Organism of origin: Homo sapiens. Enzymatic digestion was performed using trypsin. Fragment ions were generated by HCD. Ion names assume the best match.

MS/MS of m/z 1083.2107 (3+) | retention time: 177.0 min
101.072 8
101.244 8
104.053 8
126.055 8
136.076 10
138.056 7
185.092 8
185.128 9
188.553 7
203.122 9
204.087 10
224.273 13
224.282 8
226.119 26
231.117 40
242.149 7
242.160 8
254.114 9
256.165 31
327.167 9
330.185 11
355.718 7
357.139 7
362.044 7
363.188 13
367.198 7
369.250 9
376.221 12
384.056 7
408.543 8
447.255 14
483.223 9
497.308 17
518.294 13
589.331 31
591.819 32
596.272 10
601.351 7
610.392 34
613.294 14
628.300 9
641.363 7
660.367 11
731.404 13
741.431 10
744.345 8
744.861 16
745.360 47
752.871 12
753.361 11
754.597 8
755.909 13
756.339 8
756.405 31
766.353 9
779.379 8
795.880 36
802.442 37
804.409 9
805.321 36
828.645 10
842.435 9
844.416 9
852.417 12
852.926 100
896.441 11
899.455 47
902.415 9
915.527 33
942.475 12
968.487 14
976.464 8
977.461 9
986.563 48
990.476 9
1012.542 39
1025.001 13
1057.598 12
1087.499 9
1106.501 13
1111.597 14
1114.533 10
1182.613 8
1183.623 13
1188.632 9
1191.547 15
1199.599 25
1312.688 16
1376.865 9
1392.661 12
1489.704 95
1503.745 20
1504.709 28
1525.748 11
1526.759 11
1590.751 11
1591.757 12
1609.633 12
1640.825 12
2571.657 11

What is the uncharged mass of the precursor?
It comes to 3246.610 Da, via (m/z − 1.00728) × 3.

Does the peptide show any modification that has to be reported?
Yes - oxidation on M19.

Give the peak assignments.
y18++: 852.926
y11+: 986.563
b2+: 231.117
y9+: 802.442
y17-NH3++: 795.880
y10+: 915.527
int(AAL): 256.165
y6+: 589.331
b12+: 1199.599
b13+: 1312.688
y4+: 447.255
int(PTQSAQ): 613.294
y8+: 731.404
y5+: 518.294
y22++: 1025.001
y17-NH3+ isotope: 1591.757
b17+: 1640.825
y3+: 376.221
b9+: 942.475
y12+: 1057.598
y17-NH3+: 1590.751
y19++: 896.441
b16-NH3+: 1526.759
y7+: 660.367
b3+: 330.185
a2+: 203.122
y13+: 1188.632
y17++: 804.409
int(PTQ): 327.167
y18-NH3++: 844.416
imm. Q: 101.072
imm. M: 104.053

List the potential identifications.
MVVPTQSAQGTVIGSSPQM(+15.99)SGMAALAAAAAATQK 90%; or MVVPTQSAQGTVIGSSPQMSGM(+15.99)AALAAAAAATQK 10%